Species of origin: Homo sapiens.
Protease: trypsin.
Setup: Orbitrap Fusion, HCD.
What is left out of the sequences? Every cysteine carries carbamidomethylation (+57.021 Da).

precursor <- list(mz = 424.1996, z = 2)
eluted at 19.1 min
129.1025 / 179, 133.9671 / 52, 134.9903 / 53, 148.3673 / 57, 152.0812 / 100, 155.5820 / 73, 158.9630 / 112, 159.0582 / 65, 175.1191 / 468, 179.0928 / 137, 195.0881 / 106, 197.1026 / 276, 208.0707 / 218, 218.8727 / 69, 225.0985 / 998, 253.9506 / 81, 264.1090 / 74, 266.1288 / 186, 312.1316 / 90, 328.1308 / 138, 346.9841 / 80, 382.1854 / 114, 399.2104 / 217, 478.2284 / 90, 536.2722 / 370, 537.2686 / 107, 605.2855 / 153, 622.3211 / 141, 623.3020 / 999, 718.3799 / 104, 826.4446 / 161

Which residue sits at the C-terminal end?
Arginine, written R.

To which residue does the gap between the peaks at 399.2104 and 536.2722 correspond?
gap=137.0618; residue=histidine (H); residue mass=137.0589

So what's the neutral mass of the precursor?
846.385 Da, the result of (m/z minus 1.00728) times 2.

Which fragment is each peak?
  623.30 y(5)
  225.10 b(2)
  175.12 y(1)
  536.27 y(4)
  197.10 a(2)
  399.21 y(3)
  605.29 y(5)-H2O
  382.19 y(3)-NH3
  312.13 b(3)

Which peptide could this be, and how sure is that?
SHSHSHR
Certainty: high, 95%
Lower-ranked matches: -

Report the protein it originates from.
Transformer-2 protein homolog alpha (TRA2A, Q13595), residues 73 to 79.

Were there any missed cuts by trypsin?
Zero missed sites.

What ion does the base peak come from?
The peak at m/z 623.3020 is y(5): the last 5 residues (SHSHR), charge 1+.